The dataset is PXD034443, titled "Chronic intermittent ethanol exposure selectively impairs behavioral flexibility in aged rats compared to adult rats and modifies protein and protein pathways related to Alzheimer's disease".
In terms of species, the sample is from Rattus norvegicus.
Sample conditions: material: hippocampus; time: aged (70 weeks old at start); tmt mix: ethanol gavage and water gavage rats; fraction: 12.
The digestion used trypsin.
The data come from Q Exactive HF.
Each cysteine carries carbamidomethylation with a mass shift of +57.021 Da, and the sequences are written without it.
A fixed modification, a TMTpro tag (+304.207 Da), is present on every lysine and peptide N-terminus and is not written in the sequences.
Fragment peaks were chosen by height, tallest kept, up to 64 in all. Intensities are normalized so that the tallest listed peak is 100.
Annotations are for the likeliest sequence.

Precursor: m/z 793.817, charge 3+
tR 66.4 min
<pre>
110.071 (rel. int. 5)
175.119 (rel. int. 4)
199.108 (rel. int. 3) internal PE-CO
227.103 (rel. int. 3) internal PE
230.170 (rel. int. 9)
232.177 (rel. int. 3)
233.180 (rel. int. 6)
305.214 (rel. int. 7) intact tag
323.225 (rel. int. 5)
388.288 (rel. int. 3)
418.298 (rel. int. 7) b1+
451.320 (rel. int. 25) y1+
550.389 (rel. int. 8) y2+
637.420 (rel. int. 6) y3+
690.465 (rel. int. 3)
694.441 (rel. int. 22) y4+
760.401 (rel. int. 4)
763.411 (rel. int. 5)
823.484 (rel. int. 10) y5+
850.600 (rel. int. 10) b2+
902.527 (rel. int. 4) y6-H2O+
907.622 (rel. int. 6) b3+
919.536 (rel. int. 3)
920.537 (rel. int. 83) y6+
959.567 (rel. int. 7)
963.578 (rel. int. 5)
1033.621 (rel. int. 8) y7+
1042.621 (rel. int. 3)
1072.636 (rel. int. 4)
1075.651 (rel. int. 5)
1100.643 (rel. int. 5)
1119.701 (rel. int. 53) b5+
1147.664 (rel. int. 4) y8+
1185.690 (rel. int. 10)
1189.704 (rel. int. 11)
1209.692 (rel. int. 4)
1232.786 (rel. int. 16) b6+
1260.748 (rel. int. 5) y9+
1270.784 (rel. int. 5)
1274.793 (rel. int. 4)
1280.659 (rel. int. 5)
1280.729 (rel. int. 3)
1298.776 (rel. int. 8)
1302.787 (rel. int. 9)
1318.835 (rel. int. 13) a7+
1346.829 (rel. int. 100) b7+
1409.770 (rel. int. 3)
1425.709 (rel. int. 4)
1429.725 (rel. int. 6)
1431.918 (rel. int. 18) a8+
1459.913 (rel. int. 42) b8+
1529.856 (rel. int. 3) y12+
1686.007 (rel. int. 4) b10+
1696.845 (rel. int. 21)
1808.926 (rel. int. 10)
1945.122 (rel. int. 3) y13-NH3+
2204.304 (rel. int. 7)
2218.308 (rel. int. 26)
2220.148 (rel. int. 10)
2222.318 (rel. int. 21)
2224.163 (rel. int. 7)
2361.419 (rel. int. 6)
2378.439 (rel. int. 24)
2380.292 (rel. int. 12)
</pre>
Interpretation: LKGPDINLPEGSVK - high, 99%
Modified residues: only the fixed ones | Formula: C89[13C]21H186N20[15N]6O30 | Calculated monoisotopic mass: 2378.4355 Da | From protein: AHNAK nucleoprotein (Ahnak, A0ABK0LFP9) | Residues: 712-725 | Protein's organism: Rattus norvegicus | Measured neutral mass: 2378.429 Da | Order not shown by the fragments: P4-D5